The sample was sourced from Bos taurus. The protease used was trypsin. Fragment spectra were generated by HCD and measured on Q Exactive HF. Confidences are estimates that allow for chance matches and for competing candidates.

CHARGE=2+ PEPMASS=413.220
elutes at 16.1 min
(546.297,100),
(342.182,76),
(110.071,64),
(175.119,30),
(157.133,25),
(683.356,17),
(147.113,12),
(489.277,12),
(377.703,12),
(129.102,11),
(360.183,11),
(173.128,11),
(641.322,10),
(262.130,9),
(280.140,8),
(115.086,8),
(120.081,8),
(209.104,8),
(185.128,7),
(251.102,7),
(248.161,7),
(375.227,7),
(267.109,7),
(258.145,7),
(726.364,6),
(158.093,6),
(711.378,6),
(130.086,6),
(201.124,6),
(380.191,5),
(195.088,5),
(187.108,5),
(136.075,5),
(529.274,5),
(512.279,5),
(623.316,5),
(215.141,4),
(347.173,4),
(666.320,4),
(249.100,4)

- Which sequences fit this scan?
  AHANGSIR
Certainty: probable, 95%
Lower-ranked matches: none found

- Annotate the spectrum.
  Imm-H = 110.071 | y1-NH3 = 158.093 | internal SI-CO = 173.128 | y1 = 175.119 | internal SI = 201.124 | b2 = 209.104 | internal GSI = 258.145 | b3-H2O = 262.130 | b3 = 280.140 | y7(2+) = 377.703 | y5-NH3 = 529.274 | y5 = 546.297

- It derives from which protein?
  Low-density lipoprotein receptor-related protein 1B (F1MKZ6), residues 2100 to 2107.

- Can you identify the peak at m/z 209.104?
  You are looking at b2 at m/z 209.104, which corresponds to the first 2 residues (AH), charge 1+.

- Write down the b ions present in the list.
  b2 and b3.

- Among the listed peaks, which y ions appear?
  y1, y5 and y7.